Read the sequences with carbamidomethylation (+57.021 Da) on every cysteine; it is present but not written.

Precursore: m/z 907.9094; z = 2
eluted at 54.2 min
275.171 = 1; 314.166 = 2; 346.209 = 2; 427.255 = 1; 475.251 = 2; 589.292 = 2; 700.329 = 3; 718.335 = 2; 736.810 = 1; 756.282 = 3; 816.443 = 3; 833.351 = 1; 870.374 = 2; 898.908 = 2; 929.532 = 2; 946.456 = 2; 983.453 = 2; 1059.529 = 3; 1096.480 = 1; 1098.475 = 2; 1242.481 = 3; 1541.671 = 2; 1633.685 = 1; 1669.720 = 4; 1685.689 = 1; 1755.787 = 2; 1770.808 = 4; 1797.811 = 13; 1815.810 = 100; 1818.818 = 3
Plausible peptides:
  ALELFELIDENEAAGK, carrying an iron(III) ion in place of three protons (+52.911 Da) at an undetermined site (confidence 0.40)
Peak labels:
  275.171 y3
  346.209 y4
  475.251 y5
  589.292 y6
  718.335 y7
  833.351 y8
  946.456 y9
  1059.529 y10
  314.166 b3
  427.255 b4
  756.282 b6
  700.329 y7-H2O
  898.908 p-H2O^2

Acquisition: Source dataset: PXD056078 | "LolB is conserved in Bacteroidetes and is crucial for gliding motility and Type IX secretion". Taxon: Flavobacterium johnsoniae. Protease used: trypsin. The instrument in this experiment was timsTOF Pro.